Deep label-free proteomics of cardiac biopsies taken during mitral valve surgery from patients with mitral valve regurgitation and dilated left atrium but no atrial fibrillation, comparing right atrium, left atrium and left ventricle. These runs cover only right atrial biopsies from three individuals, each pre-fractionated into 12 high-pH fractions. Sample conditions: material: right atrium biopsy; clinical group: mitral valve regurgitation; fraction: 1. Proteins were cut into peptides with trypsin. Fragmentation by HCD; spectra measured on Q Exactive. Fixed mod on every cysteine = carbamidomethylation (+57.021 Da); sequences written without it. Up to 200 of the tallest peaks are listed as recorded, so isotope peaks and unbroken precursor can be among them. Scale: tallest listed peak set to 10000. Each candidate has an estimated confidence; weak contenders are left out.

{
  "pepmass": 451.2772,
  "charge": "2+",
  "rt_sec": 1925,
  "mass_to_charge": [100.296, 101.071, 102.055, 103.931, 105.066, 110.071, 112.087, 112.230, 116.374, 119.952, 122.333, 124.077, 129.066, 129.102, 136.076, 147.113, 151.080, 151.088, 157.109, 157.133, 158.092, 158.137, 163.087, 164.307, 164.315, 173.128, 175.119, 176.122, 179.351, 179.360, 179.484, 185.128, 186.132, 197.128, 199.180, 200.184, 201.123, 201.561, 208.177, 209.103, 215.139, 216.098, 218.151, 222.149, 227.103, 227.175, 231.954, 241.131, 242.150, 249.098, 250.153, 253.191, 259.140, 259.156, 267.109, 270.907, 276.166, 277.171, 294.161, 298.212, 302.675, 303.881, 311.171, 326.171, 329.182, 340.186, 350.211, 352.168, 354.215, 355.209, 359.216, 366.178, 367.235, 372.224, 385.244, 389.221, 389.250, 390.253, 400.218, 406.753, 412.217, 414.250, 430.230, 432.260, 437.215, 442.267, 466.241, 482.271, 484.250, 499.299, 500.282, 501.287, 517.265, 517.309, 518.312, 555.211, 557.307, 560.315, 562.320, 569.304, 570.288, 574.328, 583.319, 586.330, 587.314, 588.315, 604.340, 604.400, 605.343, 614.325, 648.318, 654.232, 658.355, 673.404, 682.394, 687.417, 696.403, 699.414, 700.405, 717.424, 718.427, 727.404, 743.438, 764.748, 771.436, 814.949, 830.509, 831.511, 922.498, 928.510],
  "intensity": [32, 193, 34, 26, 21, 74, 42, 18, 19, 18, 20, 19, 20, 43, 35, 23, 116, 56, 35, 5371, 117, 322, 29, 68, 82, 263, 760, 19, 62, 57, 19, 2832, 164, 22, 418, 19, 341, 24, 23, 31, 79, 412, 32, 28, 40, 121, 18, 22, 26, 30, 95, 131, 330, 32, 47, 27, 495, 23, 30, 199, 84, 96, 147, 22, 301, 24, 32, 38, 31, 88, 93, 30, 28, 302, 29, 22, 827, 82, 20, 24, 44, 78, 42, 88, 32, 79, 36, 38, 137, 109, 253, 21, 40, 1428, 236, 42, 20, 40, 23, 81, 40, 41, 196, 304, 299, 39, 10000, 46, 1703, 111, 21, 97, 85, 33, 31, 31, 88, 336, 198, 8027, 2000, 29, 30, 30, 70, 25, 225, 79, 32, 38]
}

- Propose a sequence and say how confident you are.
  ALISQLTR (0.99)

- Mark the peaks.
  604.340 y5+
717.424 y6+
157.133 a2+
185.128 b2+
718.427 y6+ 13C
605.343 y5+ 13C
517.309 y4+
389.250 y3+
175.119 y1+
276.166 y2+
199.180 int(LI-CO)
216.098 int(SQ)
201.123 int(IS)
699.414 y6-H2O+
259.140 y2-NH3+
158.137 a2+ 13C
586.330 y5-H2O+
372.224 y3-NH3+
329.182 int(ISQ)
587.314 y5-NH3+
173.128 int(IS-CO)
500.282 y4-NH3+
518.312 y4+ 13C
830.509 y7+
298.212 b3+
101.071 imm Q
186.132 b2+ 13C
311.171 int(ISQ-H2O)
227.175 int(LI)
158.092 y1-NH3+
499.299 y4-H2O+
250.153 y4-H2O++
359.216 y6++
302.675 y5++
390.253 y3+ 13C
442.267 precursor-H2O++
215.139 int(LT)
831.511 y7+ 13C
430.230 int(SQLT)
112.087 imm R-NH3
588.315 y5-NH3+ 13C
157.109 y1-H2O+
350.211 y6-H2O++
259.156 y4++
294.161 y5-NH3++
385.244 b4+
367.235 b4-H2O+
242.150 int(QL)
406.753 y7-H2O++
277.171 y2+ 13C
197.128 int(LT-H2O)
501.287 y4-NH3+ 13C
176.122 y1+ 13C
200.184 int(LI-CO) 13C